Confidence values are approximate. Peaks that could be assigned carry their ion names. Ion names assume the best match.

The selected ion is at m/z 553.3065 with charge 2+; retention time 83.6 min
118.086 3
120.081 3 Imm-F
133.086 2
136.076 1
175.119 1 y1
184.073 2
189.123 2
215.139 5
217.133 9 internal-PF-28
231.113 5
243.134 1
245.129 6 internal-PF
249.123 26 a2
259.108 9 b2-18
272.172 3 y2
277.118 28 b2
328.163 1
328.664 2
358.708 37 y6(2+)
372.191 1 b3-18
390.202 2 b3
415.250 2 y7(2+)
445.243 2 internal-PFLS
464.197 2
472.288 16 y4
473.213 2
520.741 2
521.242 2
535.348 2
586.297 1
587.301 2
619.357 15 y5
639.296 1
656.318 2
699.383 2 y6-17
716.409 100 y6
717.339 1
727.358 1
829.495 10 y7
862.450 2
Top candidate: EFLPFLSPR
Confidence: 0.99
Modifications: none | Elemental formula: C54H80N12O13 | Monoisotopic mass: 1104.5968 Da | Precursor mass error: +1.5 ppm | Backbone bonds with an ion: 6 of 8 | Source protein: Dihydropyrimidine dehydrogenase [NADP(+)] (DPYD, Q12882) | Species: Homo sapiens | Measured neutral mass: 1104.598 Da

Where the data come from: The specimen is from Homo sapiens. Sample details: extract: HLA-I bound peptides (immunoprecipitation). The peptides were analyzed without enzymatic digestion. For these measurements the instrument was Orbitrap Fusion Lumos and fragmentation was done by HCD.